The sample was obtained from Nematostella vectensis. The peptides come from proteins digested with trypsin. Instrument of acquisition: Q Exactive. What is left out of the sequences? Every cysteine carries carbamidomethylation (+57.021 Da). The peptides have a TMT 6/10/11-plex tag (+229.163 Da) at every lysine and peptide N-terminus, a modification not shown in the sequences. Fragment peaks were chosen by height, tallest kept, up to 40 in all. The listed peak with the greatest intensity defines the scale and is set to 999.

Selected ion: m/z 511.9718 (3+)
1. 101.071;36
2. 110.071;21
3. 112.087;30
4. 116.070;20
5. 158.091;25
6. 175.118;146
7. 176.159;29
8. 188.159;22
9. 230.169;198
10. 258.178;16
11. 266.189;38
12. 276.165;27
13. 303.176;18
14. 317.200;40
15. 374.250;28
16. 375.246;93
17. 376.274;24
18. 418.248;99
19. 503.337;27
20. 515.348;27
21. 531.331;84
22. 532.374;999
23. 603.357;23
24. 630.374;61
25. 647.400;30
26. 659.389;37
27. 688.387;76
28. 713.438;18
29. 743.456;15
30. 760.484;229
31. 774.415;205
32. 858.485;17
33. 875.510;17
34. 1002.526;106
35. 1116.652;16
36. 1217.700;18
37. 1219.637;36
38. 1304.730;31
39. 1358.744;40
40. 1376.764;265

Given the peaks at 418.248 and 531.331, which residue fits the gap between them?
The gap is 113.083, which matches leucine or isoleucine (L/I), residue mass 113.084.

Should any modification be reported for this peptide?
No modification to report.

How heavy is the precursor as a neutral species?
Result 1532.894 Da; calc: (m/z − 1.00728) × 3.

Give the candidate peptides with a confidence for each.
STIQDIDKR
Chance of being right: 0.99

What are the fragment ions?
175.118 (y(1)) | 532.374 (y(2)) | 647.400 (y(3)) | 760.484 (y(4)) | 875.510 (y(5)) | 1116.652 (y(7)) | 1217.700 (y(8)) | 317.200 (b(1)) | 418.248 (b(2)) | 531.331 (b(3)) | 659.389 (b(4)) | 774.415 (b(5)) | 1002.526 (b(7)) | 158.091 (y(1)-NH3) | 515.348 (y(2)-NH3) | 258.178 (y(2)-NH3++) | 630.374 (y(3)-NH3) | 743.456 (y(4)-NH3) | 858.485 (y(5)-NH3) | 503.337 (a(3)) | 101.071 (immonium Q) | 112.087 (immonium R-NH3) | 230.169 (intact tag)

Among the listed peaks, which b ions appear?
b1, b2, b3, b4, b5 and b7.